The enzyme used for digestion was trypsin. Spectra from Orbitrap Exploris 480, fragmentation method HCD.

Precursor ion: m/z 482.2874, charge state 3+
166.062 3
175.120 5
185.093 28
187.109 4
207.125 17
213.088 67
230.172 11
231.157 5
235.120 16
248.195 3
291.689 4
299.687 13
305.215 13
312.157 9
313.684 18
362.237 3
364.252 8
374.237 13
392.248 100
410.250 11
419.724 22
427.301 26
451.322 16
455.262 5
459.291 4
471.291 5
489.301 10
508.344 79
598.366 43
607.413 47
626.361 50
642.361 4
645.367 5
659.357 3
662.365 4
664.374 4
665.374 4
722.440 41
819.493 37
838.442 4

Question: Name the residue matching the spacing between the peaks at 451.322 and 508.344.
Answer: Observed difference: 57.022. Matching residue: glycine (G). Residue mass: 57.021.

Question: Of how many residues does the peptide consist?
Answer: It has 8 residues.

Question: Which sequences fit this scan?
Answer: [TMTpro]-SPHPDVGK[TMTpro]
Estimated probability: 0.99

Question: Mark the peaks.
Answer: 185.093: internal-PD-CO, 207.125: internal-PH-CO, 213.088: internal-PD, 235.120: internal-PH, 305.215: tag ion, 312.157: internal-PDV, 313.684: b3^2, 364.252: a1, 392.248: b1, 410.250: y5^2, 419.724: b5^2, 451.322: y1, 471.291: b2-H2O, 489.301: b2, 508.344: y2, 598.366: a3, 607.413: y3, 626.361: b3, 722.440: y4, 819.493: y5, 838.442: b5

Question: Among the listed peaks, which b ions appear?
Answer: b1, b2, b3 and b5.

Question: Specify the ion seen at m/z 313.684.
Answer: It is b3^2 at m/z 313.684: the first 3 residues (SPH), charge 2+.